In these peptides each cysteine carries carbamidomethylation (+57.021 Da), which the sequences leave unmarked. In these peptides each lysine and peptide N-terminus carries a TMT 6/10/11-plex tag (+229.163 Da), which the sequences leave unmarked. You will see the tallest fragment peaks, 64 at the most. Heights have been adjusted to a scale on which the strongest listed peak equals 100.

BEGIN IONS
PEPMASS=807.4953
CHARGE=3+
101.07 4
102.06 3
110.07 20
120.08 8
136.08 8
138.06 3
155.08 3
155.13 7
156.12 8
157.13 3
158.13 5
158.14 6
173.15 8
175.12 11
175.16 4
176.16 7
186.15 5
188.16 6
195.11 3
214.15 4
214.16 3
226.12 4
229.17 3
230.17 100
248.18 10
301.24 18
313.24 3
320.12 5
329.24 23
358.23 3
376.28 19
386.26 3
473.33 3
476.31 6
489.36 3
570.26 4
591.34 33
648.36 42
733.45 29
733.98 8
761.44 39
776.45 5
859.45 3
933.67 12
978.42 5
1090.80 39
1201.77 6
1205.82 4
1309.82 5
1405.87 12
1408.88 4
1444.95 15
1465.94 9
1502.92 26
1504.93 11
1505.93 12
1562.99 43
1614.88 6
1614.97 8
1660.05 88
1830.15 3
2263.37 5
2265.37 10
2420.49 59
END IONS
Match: VFDGIPPPYDKKK
Probability correct: 0.99
Modified residues: only the fixed ones
Calculated monoisotopic mass: 2419.4650 Da
Bonds covered: 10 of 12
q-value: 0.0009
Neutral mass: 2419.464 Da
Order not fixed by the main ion series: P8-Y9
Interpreted peaks: 120.08 (imm(F)) | 136.08 (imm(Y)) | 195.11 (int(PP)) | 230.17 (whole tag) | 301.24 (a(1)) | 320.12 (int(FDG)) | 329.24 (b(1)) | 376.28 (y(1)) | 476.31 (b(2)) | 570.26 (int(PPPYD)) | 591.34 (b(3)) | 648.36 (b(4)) | 733.45 (a(5)) | 761.44 (b(5)) | 1090.80 (y(3)) | 1205.82 (y(4)) | 1465.94 (y(6)) | 1562.99 (y(7)) | 1660.05 (y(8)) | 1830.15 (y(10)) | 2420.49 (precursor)

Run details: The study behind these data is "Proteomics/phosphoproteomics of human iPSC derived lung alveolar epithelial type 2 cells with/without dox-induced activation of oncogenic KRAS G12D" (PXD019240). Organism: Homo sapiens. Experimental condition: strain: iPSC line with NKX2-1 GFP and SFTPC tdTomato reporters; material: iPSC-derived alveolar epithelial type 2 cells; genotype: doxycycline-inducible KRAS G12D in AAVS1; extract: whole proteome; tmt mix: doxycycline vs vehicle. Digestion: trypsin. Which instrument? Q Exactive HF-X. Charge deconvolution was applied to those fragments whose charge was readable.